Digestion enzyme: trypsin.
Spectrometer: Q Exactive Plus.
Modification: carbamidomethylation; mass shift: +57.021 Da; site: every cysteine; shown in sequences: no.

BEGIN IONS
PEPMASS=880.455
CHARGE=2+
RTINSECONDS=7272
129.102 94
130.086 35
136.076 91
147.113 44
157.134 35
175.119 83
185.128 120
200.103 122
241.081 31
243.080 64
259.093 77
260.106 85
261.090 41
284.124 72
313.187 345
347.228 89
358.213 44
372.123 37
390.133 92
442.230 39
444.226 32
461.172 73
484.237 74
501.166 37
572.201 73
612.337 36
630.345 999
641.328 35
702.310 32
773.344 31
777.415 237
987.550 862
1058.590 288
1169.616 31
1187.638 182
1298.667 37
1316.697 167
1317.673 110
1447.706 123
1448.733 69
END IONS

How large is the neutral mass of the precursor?
Multiplying (m/z − 1.00728) by 2 gives a neutral mass of 1758.895 Da.

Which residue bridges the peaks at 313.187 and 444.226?
The gap amounts to 131.039; the matching residue is methionine (M) at residue mass 131.040.

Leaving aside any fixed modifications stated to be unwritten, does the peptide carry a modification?
No, nothing to report.

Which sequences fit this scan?
LAQMEEAPLFPGESIK
Confidence: 0.99
Lower-ranked matches: n/a

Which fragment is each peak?
129.102 -> y1-H2O; 130.086 -> y1-NH3; 147.113 -> y1; 157.134 -> a2; 185.128 -> b2; 200.103 -> int AQ; 241.081 -> int EE-H2O; 243.080 -> int ME-H2O; 259.093 -> int EE; 260.106 -> int QM; 261.090 -> int ME; 284.124 -> int PGE; 313.187 -> b3; 347.228 -> y3; 358.213 -> int PLF; 372.123 -> int MEE-H2O; 390.133 -> int MEE; 444.226 -> b4; 461.172 -> int MEEA; 484.237 -> int PGESI; 612.337 -> y6-H2O; 630.345 -> y6; 641.328 -> int PLFPGE; 702.310 -> b6; 773.344 -> b7; 777.415 -> y7; 987.550 -> y9; 1058.590 -> y10; 1169.616 -> y11-H2O; 1187.638 -> y11; 1298.667 -> y12-H2O; 1447.706 -> y13

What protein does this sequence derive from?
Phosphatidylinositol-3-phosphate phosphatase MTMR1 (Mtmr1, Q9Z2C4), residues 96 to 111.

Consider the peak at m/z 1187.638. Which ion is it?
Peak m/z 1187.638 -> y11: the last 11 residues (EAPLFPGESIK), charge 1+.

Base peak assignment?
The peak at m/z 630.345 comes from y6, that is, the last 6 residues (PGESIK), charge 1+.

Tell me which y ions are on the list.
y1, y3, y6, y7, y9, y10, y11 and y13.